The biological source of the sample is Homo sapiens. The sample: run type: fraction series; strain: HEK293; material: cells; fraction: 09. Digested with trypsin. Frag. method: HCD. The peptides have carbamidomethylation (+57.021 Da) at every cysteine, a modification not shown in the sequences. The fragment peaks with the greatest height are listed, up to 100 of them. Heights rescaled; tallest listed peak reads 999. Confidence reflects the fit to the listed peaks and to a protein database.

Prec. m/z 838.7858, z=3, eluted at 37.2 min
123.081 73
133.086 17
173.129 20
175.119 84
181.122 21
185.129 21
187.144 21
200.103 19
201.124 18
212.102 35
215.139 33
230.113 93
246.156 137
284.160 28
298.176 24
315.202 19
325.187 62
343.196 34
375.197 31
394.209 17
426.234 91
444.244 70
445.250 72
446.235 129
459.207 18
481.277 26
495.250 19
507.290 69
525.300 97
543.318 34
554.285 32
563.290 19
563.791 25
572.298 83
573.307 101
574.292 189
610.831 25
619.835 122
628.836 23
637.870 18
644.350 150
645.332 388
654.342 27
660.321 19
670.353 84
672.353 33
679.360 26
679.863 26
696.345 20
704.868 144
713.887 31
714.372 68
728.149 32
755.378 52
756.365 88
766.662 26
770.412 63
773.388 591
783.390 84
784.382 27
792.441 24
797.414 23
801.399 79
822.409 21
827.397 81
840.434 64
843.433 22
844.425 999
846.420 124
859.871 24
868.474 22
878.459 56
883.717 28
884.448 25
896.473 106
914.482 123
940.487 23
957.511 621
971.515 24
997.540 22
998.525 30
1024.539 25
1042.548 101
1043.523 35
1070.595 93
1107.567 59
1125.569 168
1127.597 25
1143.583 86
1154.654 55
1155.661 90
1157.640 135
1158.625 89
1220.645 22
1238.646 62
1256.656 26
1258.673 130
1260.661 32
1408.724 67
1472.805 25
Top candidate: AGTLTVEELGATLTSLLAQAQAQ(deam)AR 95%
Formula: C107H184N30O39
Matched intensity: 65%
Cleavages seen: 20 of 24
Organism: Homo sapiens
Measured neutral mass: 2513.336 Da
Order not shown by the fragments: A1-T3, G10-A11, T14-S15
What each peak is:
  844.425 y8
  957.511 y9
  773.388 y7
  645.332 y6
  574.292 y5
  1125.569 b12-18
  246.156 y2
  1258.673 y12
  446.235 y4
  914.482 b9
  896.473 b9-18
  1042.548 b11
  525.300 b6-18
  1070.595 y10
  230.113 b3
  426.234 b5-18
  756.365 y7-17
  1143.583 b12
  175.119 y1
  783.390 b8-18
  827.397 y8-17
  801.399 b8
  444.244 b5
  325.187 b4-18
  212.102 b3-18
  543.318 b6
  343.196 b4
  215.139 internal-TL
  672.353 b7
  375.197 y3
  654.342 b7-18
  1024.539 b11-18
  1472.805 y14
  940.487 y9-17
  185.129 internal-LA
  187.144 internal-TL-28
  173.129 internal-TV-28
  200.103 internal-AQ
  315.202 a4
  459.207 internal-TVEE
  201.124 internal-TV